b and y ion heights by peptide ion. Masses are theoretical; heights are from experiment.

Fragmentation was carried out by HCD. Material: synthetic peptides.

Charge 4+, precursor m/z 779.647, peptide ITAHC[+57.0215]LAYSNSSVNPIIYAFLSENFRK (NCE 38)
    147.113 = 13 y1
    215.139 = 16 b2
    292.136 = 7 b5(2+)
    303.214 = 9 y2
    348.679 = 3 b6(2+)
    384.197 = 6 b7(2+)
    390.704 = 6 y6(2+)
    423.235 = 28 b4
    450.282 = 9 y3
    509.245 = 5 b9(2+)
    520.780 = 8 y8(2+)
    533.296 = 4 y13(3+)
    556.298 = 14 y9(2+)
    564.325 = 24 y4
    566.266 = 5 b10(2+)
    583.266 = 56 b5
    609.782 = 5 b11(2+)
    637.830 = 18 y10(2+)
    653.298 = 6 b12(2+)
    693.368 = 21 y5
    694.372 = 31 y11(2+)
    696.350 = 38 b6
    767.387 = 96 b7
    780.400 = 93 y6
    799.440 = 33 y13(2+)
    856.462 = 9 y14(2+)
    893.484 = 55 y7
    930.450 = 38 b8
    1017.482 = 12 b9
    1040.552 = 59 y8
    1111.589 = 61 y9
    1131.525 = 5 b10
    1274.653 = 100 y10
    1276.628 = 27 b23(2+)
    1387.737 = 54 y11
    1500.821 = 8 y12
    1597.874 = 23 y13

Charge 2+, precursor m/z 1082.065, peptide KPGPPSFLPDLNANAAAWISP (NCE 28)
    116.071 = 11 y1
    203.103 = 36 y2
    226.155 = 16 b2
    316.187 = 7 y3
    632.340 = 16 b12(2+)
    667.859 = 29 b13(2+)
    711.382 = 16 b7
    724.880 = 36 b14(2+)
    760.399 = 100 b15(2+)
    795.917 = 57 b16(2+)
    824.466 = 49 b8
    831.436 = 85 b17(2+)
    924.476 = 52 b18(2+)
    981.018 = 17 b19(2+)
    1024.534 = 10 b20(2+)
    1036.546 = 11 b10
    1149.630 = 12 b11
    1263.673 = 11 b12
    1334.710 = 20 b13
    1448.753 = 8 b14
    1519.790 = 18 b15
    1590.828 = 17 b16
    1661.865 = 34 b17

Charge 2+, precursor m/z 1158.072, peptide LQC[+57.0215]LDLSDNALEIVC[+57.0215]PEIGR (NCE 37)
    175.119 = 34 y1
    232.140 = 24 y2
    242.150 = 57 b2
    345.224 = 42 y3
    402.181 = 49 b3
    571.320 = 98 y5
    630.292 = 22 b5
    731.350 = 100 y6
    830.408 = 62 b7
    830.419 = 62 y7
    943.503 = 64 y8
    1072.546 = 48 y9
    1185.630 = 41 y10
    1256.667 = 36 y11
    1370.710 = 58 y12
    1485.725 = 37 b13
    1485.737 = 37 y13
    1572.769 = 66 y14
    1685.853 = 25 y15
    1800.880 = 22 y16

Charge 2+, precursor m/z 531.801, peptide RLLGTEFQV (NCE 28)
    118.086 = 8 y1
    246.145 = 8 y2
    270.192 = 2 b2
    335.698 = 2 b6(2+)
    383.277 = 6 b3
    393.213 = 2 y3
    409.232 = 4 b7(2+)
    440.298 = 1 b4
    473.261 = 1 b8(2+)
    541.346 = 10 b5
    670.388 = 100 b6
    817.457 = 46 b7
    945.515 = 20 b8

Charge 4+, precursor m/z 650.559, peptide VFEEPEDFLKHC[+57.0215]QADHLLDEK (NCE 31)
    147.113 = 10 y1
    247.144 = 34 b2
    276.155 = 34 y2
    376.187 = 9 b3
    377.708 = 2 y6(2+)
    391.182 = 8 y3
    435.222 = 1 y7(2+)
    470.740 = 1 y8(2+)
    504.266 = 8 y4
    505.229 = 3 b4
    536.272 = 1 y13(3+)
    585.294 = 2 y14(3+)
    602.282 = 3 b5
    614.785 = 5 y10(2+)
    617.350 = 5 y5
    623.637 = 4 y15(3+)
    666.651 = 2 y16(3+)
    683.314 = 9 y11(2+)
    699.002 = 94 y17(3+)
    699.323 = 100 b17(3+)
    737.018 = 9 b18(3+)
    742.016 = 5 y18(3+)
    747.362 = 8 y12(2+)
    754.409 = 9 y6
    785.030 = 5 y19(3+)
    803.904 = 6 y13(2+)
    834.053 = 7 y20(3+)
    869.436 = 4 y7
    877.438 = 7 y14(2+)
    934.952 = 9 y15(2+)
    940.473 = 4 y8
    999.473 = 7 y16(2+)
    1047.999 = 30 y17(2+)
    1048.481 = 34 b17(2+)
    1105.023 = 2 b18(2+)
    1112.521 = 3 y18(2+)
    1228.563 = 2 y10
    1365.622 = 2 y11

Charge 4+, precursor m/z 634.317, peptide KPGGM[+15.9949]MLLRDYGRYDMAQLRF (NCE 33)
    166.086 = 20 y1
    218.139 = 1 y3(2+)
    226.155 = 13 b2
    283.176 = 1 b3
    322.187 = 2 y2
    334.186 = 1 b9(3+)
    340.198 = 1 b4
    435.271 = 3 y3
    558.289 = 3 b10(2+)
    563.330 = 4 y4
    564.275 = 1 y13(3+)
    590.620 = 5 b15(3+)
    600.303 = 1 y9(2+)
    628.814 = 6 y10(2+)
    639.665 = 1 y15(3+)
    639.820 = 1 b11(2+)
    657.979 = 2 b17(3+)
    683.345 = 2 y16(3+)
    710.346 = 26 y11(2+)
    731.358 = 2 b7
    732.357 = 25 y17(3+)
    738.360 = 2 b19(3+)
    751.364 = 5 y18(3+)
    765.408 = 13 y6
    767.859 = 2 y12(2+)
    770.371 = 33 y19(3+)
    790.394 = 3 b20(3+)
    802.722 = 100 y20(3+)
    880.435 = 2 y7
    1043.498 = 2 y8
    1115.570 = 2 b10